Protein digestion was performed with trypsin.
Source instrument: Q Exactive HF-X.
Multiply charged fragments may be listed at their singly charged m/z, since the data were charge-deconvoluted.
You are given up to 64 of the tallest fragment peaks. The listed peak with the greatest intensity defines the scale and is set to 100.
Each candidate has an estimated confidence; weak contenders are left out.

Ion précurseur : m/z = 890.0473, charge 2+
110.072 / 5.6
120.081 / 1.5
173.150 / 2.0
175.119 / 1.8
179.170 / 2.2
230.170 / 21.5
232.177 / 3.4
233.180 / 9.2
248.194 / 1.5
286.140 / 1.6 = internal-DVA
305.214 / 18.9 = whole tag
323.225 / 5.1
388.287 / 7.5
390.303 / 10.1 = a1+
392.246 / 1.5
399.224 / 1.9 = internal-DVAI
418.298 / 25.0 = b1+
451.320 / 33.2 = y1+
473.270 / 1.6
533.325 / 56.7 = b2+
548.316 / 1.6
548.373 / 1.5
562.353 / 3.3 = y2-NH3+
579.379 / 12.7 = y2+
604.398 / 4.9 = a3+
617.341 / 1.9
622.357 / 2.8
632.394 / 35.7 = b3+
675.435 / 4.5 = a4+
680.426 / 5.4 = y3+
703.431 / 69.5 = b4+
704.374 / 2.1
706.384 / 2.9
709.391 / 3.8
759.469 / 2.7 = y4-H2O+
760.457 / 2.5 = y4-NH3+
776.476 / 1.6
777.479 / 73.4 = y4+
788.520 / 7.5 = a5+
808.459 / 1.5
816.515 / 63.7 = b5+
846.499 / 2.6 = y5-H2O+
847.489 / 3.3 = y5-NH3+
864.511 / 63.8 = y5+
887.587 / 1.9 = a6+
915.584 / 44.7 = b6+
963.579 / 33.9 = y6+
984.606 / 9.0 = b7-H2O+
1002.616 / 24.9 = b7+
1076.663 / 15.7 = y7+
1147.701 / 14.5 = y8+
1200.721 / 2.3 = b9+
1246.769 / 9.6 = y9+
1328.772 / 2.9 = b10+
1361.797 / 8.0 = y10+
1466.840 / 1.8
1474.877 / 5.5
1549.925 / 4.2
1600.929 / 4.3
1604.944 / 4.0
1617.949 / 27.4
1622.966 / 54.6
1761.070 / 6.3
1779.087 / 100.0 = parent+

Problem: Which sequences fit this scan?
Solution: (+304.21)-LDVAIVSPTQK(+304.21) [firm, 99%]